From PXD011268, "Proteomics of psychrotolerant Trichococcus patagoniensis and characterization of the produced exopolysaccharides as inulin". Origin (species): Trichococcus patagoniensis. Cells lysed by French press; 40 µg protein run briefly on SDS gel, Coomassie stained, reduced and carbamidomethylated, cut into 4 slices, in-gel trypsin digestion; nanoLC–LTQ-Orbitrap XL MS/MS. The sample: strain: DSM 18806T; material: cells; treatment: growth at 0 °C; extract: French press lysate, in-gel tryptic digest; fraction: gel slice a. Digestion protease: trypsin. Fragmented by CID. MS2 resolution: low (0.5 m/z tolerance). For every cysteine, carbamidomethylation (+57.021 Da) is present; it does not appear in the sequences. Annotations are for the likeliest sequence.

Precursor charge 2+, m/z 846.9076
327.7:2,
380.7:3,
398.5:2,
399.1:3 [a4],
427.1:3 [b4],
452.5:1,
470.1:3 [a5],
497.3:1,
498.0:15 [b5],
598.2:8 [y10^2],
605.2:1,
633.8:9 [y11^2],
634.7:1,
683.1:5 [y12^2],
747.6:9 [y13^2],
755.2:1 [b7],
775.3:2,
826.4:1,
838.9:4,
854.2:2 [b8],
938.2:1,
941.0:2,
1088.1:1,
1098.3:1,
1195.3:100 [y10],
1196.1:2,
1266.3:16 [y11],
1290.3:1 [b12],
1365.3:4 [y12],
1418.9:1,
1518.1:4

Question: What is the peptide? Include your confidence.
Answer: VVEVAPCVSM[+15.9949]SDEVR
Confidence in the match: 99%
Next best: none found

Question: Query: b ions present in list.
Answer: b4, b5, b7, b8 and b12.